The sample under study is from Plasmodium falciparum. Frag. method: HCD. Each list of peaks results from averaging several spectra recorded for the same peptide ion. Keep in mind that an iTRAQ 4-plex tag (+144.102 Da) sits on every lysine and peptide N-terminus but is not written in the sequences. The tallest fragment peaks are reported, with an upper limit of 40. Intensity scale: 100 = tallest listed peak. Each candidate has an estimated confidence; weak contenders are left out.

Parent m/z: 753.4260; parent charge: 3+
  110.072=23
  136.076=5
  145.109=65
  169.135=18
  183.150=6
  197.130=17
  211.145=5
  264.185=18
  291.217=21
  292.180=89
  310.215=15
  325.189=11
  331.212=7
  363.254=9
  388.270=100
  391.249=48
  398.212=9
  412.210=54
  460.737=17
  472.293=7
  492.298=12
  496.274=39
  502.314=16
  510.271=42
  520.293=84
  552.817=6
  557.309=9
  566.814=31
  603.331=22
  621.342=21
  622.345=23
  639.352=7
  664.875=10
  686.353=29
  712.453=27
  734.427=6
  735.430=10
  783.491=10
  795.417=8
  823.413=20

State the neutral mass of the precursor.
Mass (neutral) 2257.256 Da, computed as (m/z − 1.00728) × 3.

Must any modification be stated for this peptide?
None.

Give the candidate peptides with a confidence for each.
VSPEEHPVLLTEAPLNPK - near certain, 99%

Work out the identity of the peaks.
110.072 [immonium H], 145.109 [cleaved tag], 169.135 [internal PV-CO], 183.150 [internal PL-CO], 197.130 [internal PV], 211.145 [internal PL], 291.217 [y1], 310.215 [internal PVL], 325.189 [internal PLN], 331.212 [b2], 388.270 [y2], 412.210 [b6++], 460.737 [b7++], 502.314 [y3], 510.271 [b8++], 557.309 [b4], 566.814 [b9++], 664.875 [b11-H2O++], 686.353 [b5], 712.453 [y5], 783.491 [y6], 795.417 [a6], 823.413 [b6]

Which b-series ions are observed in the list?
b2, b4, b5, b6, b7, b8 and b9.

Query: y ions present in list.
y1, y2, y3, y5 and y6.

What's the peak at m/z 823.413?
The ion at m/z 823.413 is b6, corresponding to the first 6 residues (VSPEEH), charge 1+.